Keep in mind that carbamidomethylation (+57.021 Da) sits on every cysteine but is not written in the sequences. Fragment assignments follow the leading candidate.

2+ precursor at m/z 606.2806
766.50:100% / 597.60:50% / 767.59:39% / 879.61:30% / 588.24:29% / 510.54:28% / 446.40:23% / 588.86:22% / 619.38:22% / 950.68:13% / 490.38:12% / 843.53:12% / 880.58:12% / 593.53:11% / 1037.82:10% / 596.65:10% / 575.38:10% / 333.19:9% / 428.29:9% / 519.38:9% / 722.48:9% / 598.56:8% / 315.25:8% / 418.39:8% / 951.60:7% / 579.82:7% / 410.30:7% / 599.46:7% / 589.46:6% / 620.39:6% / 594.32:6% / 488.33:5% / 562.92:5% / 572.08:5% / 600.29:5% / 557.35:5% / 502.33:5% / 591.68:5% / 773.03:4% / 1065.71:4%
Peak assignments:
ion	m/z
y5	490.38
y6	619.38
y7	766.50
y8	879.61
y10	1037.82
y10^2	519.38
y11^2	562.92
b4	333.19
b5	446.40
b6	593.53
b7	722.48
b11	1065.71
y10-18^2	510.54
b4-18	315.25
b5-18	428.29
b6-18	575.38
a5	418.39
y9 or b10	950.68
prec-18^2	597.60
y6 isotope	620.39
y7 isotope	767.59
y8 isotope	880.58
Top candidate: SSSAIFENGGDK
Chance of being right: 0.99
Other possibilities: nothing close
Modified residues: none | Elemental formula: C50H78N14O21 | Calculated mass: 1210.5466 Da | Cleavages seen: 7 of 11 | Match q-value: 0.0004 | Source protein: Carbonic anhydrase (SELMODRAFT_147542, D8RJ33) | Location: 48-59 | Taxon: Selaginella moellendorffii | Neutral mass: 1210.547 Da

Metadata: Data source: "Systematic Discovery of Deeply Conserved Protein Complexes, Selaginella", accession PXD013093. Material from Selaginella moellendorffii was analysed. The protein sample was treated with trypsin for digestion. Data were collected on Orbitrap Fusion Lumos. Expect fragment mass errors of up to 0.5 m/z.